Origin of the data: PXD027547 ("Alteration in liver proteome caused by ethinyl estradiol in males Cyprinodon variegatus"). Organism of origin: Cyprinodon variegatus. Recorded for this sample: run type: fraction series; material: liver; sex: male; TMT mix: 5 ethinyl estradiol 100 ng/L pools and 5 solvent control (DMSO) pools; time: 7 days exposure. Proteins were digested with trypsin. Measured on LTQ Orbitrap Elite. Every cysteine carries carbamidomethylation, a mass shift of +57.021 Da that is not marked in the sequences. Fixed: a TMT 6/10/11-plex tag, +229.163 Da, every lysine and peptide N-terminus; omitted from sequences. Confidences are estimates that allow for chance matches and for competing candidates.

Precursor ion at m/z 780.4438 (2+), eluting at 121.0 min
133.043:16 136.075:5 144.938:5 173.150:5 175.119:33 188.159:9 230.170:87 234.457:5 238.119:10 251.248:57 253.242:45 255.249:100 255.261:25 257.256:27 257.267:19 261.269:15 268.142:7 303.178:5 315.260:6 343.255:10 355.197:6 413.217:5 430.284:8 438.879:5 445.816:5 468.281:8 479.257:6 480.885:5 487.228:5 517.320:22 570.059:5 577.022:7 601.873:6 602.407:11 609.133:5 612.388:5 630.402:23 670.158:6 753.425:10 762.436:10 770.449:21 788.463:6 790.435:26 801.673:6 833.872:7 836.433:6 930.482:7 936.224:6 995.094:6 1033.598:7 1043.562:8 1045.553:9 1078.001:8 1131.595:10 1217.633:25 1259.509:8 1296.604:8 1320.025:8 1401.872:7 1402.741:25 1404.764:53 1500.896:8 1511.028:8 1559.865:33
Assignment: LSSLCPSAVLQR 0.99
Modified residues: only the fixed ones
Elemental formula: C64[13C]4H119N18[15N]O20S
Calculated mass: 1558.8704 Da
Mass error: +1.7 ppm
Share of listed intensity explained: 37%
Backbone bonds with an ion: 8 of 11
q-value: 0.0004
Observed mass: 1558.873 Da
Order not fixed by the main ion series: P6-A8, V9-L10
What each peak is:
133.043	imm C(cam)
175.119	y1
230.170	tag ion
303.178	y2
315.260	a1
343.255	b1
355.197	internal-PSAV
430.284	b2
468.281	internal-PSAVL
517.320	b3
602.407	a4
612.388	b4-H2O
630.402	b4
753.425	y7-NH3
762.436	a5
770.449	y7
790.435	b5
930.482	y8
1043.562	y9
1045.553	b8
1217.633	y11